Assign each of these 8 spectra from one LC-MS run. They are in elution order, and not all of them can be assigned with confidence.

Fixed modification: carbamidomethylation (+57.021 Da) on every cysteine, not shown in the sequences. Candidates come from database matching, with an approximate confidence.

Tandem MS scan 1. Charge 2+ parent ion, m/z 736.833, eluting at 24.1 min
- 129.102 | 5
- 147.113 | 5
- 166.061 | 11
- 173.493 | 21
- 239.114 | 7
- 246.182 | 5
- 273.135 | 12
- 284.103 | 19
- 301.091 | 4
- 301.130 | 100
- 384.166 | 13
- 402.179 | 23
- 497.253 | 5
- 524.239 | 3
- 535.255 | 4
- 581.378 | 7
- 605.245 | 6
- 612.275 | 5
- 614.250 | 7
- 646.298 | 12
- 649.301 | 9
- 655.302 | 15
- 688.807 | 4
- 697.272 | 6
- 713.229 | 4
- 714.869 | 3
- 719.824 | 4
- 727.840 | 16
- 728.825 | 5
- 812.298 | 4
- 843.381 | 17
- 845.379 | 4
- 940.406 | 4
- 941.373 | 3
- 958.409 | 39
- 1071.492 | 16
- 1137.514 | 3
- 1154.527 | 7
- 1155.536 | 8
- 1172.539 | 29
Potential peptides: no reliable match

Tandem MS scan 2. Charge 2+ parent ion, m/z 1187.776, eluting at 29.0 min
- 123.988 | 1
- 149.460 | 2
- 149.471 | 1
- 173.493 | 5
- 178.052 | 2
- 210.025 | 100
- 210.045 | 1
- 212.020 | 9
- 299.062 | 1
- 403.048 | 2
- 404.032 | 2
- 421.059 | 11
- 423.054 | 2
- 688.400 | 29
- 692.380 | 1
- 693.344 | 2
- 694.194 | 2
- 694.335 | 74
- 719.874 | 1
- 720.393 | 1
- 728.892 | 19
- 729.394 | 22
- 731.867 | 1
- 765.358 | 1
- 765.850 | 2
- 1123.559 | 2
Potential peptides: not identified

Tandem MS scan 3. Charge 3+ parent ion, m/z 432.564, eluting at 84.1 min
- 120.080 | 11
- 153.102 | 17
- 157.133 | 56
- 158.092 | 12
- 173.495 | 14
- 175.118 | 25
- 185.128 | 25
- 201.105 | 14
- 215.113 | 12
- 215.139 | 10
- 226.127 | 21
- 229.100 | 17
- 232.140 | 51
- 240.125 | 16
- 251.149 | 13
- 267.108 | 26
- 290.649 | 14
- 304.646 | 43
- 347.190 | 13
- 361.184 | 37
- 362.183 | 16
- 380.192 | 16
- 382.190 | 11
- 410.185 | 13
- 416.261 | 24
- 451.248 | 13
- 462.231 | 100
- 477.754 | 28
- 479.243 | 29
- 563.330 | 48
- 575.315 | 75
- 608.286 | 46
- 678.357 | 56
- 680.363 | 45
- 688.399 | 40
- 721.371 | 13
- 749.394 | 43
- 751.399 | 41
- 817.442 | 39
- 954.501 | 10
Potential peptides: none found

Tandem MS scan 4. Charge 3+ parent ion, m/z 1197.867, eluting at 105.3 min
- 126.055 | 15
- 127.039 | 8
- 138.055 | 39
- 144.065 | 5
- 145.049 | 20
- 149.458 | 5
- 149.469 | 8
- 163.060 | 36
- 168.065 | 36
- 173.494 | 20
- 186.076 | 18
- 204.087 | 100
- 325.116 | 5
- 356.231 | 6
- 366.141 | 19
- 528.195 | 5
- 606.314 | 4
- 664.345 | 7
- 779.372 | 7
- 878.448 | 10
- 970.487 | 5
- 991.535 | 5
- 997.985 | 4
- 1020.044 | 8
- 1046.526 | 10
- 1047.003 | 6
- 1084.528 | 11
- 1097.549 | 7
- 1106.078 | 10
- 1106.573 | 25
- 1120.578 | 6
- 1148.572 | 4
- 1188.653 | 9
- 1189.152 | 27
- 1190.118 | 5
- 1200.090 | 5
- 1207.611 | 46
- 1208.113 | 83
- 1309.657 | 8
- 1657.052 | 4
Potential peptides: unassigned

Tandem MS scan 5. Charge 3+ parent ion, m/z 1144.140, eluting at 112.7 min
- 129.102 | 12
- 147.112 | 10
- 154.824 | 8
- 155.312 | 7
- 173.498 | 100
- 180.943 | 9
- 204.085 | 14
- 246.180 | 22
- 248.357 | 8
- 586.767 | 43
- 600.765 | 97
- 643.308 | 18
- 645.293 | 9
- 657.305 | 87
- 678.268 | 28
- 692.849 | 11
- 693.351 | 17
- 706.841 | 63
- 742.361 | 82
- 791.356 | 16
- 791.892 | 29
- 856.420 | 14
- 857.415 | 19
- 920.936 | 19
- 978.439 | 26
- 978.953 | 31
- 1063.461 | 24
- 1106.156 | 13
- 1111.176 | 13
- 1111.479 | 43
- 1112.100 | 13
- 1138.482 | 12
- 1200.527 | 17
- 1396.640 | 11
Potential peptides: unassigned

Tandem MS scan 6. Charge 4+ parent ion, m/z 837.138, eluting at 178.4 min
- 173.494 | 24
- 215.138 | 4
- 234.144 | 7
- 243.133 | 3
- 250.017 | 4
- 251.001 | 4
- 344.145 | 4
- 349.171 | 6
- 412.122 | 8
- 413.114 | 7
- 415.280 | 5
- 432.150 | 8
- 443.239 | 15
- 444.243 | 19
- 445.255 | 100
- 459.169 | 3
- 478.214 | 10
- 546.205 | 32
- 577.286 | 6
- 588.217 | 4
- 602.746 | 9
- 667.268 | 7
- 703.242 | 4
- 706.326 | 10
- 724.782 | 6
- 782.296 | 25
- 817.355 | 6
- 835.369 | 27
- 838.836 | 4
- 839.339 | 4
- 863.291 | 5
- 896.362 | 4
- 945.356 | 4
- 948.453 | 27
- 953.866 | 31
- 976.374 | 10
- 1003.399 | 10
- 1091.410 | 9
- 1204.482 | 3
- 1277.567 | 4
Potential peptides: no confident match

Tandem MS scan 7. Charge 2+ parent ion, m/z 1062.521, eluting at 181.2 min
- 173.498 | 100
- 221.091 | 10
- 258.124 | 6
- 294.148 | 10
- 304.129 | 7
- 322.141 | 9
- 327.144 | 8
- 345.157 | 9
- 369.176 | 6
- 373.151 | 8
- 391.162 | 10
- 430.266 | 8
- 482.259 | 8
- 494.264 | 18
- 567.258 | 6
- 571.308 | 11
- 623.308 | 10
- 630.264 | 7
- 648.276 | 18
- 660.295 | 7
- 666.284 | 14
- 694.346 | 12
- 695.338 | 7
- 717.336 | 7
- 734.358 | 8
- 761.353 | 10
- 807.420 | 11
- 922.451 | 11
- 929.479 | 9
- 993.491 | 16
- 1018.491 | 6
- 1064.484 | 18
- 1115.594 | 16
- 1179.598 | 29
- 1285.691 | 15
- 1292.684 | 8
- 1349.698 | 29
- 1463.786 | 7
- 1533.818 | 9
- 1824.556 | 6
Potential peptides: unassigned

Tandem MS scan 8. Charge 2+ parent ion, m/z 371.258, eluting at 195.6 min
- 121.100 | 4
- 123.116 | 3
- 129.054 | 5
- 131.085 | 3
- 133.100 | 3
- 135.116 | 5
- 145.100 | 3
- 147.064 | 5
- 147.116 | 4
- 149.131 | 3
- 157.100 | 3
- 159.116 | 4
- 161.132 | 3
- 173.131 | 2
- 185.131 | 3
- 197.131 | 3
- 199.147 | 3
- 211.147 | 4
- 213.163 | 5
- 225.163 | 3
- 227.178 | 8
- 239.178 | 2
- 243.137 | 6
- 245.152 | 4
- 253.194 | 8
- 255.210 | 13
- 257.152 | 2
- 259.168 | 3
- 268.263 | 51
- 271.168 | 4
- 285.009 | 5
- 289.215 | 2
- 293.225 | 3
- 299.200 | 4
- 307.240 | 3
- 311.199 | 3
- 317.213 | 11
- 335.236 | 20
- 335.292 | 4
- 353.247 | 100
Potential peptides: unidentified

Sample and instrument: Sample origin: Mus musculus. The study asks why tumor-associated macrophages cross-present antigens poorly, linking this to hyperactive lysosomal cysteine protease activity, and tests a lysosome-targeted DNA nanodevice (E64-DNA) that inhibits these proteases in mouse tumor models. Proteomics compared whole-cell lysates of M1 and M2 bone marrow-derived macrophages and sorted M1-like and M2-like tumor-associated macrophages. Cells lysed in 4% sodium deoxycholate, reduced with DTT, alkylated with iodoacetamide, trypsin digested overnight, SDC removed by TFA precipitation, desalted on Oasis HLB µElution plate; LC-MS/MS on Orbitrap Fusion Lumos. The peptides result from digestion with trypsin. Mass spectrometer: Orbitrap Fusion Lumos. Fragmentation method: HCD.